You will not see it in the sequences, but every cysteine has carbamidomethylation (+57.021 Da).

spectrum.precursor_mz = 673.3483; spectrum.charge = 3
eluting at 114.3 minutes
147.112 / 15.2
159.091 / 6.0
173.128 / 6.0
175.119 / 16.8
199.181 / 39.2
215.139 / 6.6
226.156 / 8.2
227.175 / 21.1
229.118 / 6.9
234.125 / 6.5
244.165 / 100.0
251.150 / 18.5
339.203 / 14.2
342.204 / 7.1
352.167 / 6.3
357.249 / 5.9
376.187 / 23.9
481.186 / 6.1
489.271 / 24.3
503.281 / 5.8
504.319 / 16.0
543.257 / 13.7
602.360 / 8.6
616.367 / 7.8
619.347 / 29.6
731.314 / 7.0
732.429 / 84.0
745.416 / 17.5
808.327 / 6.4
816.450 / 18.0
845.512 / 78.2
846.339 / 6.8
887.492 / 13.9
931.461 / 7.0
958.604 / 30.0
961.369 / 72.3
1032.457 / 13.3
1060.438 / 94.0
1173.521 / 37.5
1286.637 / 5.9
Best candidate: IHYEGMDDVILLDFLPK
Estimated confidence: 99%
Mods: none
Molecular formula: C94H144N20O27S
Explained intensity: 82%
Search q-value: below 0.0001
Protein: (S)-ureidoglycine aminohydrolase (allE, P75713)
Location: 157-173
Taxon: Escherichia coli
Neutral mass: 2017.023 Da
Matched peaks: [(147.112, "y1 +K"), (244.165, "y2 +P"), (357.249, "y3 +L"), (504.319, "y4 +F"), (619.347, "y5 +D"), (732.429, "y6 +L"), (845.512, "y7 +L"), (958.604, "y8 +I"), (251.150, "b2 +IH"), (543.257, "b4 +YE"), (731.314, "b6 +GM"), (846.339, "b7 +D"), (961.369, "b8 +D"), (481.186, "b8++"), (1060.438, "b9 +V"), (1173.521, "b10 +I"), (226.156, "y2-H2O"), (199.181, "int IL-CO"), (227.175, "int IL"), (229.118, "int LD"), (342.204, "int LLD"), (376.187, "int LDF"), (489.271, "int LLDF")]

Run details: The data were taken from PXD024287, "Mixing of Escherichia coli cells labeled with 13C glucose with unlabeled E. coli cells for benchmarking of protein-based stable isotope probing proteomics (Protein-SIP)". Taxon: Escherichia coli. Experimental condition: strain: K-12; material: cell pellet; medium: M9 minimal medium with glucose. The peptides come from proteins digested with trypsin. Acquired on Q Exactive Plus with HCD.